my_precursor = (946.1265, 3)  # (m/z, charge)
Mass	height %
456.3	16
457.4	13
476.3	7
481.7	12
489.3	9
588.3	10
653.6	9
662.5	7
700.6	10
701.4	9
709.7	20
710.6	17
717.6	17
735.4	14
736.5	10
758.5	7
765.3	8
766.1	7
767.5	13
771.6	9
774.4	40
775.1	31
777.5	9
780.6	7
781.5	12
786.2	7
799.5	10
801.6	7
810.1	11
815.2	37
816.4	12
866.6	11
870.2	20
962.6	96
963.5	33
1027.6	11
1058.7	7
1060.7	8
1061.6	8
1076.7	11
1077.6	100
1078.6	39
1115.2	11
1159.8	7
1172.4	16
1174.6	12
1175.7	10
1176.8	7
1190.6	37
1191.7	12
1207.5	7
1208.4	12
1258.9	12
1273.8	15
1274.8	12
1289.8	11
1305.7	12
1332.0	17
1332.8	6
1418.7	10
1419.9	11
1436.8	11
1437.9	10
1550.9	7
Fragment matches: 736.5 y6+; 962.6 y8+ +PE; 1077.6 y9+ +D; 1190.6 y10+ +L; 1289.8 y11+ +V; 1174.6 b12+; 1305.7 b13+ +M; 653.6 b13++; 774.4 b15++ +LE; 1115.2 b21++; 1172.4 b22++ +N; 1207.5 b23++ +A; 1332.0 b25++ +TF; 476.3 y4-H2O+; 765.3 b15-H2O++; 815.2 b16-H2O++; 1418.7 y12+ or b14+; 963.5 y8+ isotope; 1078.6 y9+ isotope; 1175.7 b12+ isotope; 1191.7 y10+ isotope
Plausible peptides:
1. LGSDFRGDPSAAMLEVLDPEQNATFR (prob. 90%)
Elemental formula: C122H190N34O42S
Bonds covered: 11 of 25
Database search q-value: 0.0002
Taxon: Bdellovibrio bacteriovorus
Order not shown by the fragments: L1-A12, L14-E15, P19-E20, T24-F25

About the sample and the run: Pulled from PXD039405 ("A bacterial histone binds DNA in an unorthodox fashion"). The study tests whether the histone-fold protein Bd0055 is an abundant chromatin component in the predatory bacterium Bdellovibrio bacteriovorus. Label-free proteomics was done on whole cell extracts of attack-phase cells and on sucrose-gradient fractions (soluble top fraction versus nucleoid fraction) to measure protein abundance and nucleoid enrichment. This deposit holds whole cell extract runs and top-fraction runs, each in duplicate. Sample conditions: organism: Bdellovibrio bacteriovorus; material: cells; extract: sucrose gradient top fraction (soluble cytosolic proteins); method: LTQ Orbitrap Velos, CID, 120 min stepped gradient. Proteins were cut into peptides with trypsin. Dissociation method: CID. Fragments were measured at unit resolution, so match them within 0.5 m/z.